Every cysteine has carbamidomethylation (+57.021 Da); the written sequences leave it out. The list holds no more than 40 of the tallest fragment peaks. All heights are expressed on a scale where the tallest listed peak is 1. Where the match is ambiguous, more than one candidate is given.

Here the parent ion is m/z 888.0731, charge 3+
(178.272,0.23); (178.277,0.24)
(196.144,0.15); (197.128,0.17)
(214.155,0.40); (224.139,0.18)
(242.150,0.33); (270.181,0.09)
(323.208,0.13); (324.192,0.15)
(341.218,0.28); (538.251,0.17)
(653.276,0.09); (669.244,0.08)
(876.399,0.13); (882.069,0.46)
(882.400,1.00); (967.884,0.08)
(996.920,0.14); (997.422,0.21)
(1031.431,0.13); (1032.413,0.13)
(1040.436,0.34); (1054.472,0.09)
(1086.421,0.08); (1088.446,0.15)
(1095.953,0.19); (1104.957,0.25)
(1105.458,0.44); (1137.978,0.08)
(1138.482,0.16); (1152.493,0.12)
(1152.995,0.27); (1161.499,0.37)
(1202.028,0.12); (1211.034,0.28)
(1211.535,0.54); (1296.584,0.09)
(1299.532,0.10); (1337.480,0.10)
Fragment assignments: 538.25 [y4]; 653.28 [y5]; 1086.42 [y8]; 1299.53 [y11]; 996.92 [y18^2]; 1040.44 [y19^2]; 1104.96 [y20^2]; 1161.50 [y21^2]; 1211.03 [y22^2]; 242.15 [b2]; 341.22 [b3]; 1031.43 [y19-H2O^2]; 1095.95 [y20-H2O^2]; 1152.49 [y21-H2O^2]; 1153.00 [y21-NH3^2]; 1202.03 [y22-H2O^2]; 224.14 [b2-H2O]; 323.21 [b3-H2O]; 324.19 [b3-NH3]; 214.16 [a2]; 882.07 [p-H2O^3]; 882.40 [p-NH3^3]; 997.42 [y18^2 iso1]; 1105.46 [y20^2 iso1]; 1211.54 [y22^2 iso1]
First choice: QLVLESGALVLSDGGVCCIDEFDK with a calcium ion in place of two protons (+37.947 Da) (unlocalised) (40%)
Measured neutral mass: 2661.197 Da

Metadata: The sample was obtained from Saccharomyces cerevisiae. Crosslinking mass spectrometry was used to check the 3D organisation of the phosphorylated MCM2-7 double hexamer bound to Sld3-Sld7, especially the flexible Sld3/7 regions, in support of cryo-EM models. A single BS3-crosslinked preparation was digested and fractionated by size exclusion chromatography, and each fraction was analysed by LC-MS/MS, with some fractions injected twice. Sample conditions: run type: fraction series; material: purified MCM2-7 double hexamer-Sld3/Sld7 protein complex; treatment: BS3 crosslinking; dose: 5 mM BS3; extract: tryptic peptides, size exclusion enriched crosslinked peptides; fraction: SEC fraction 8. Proteolysis was carried out with trypsin. The instrument in this experiment was Orbitrap Fusion Lumos.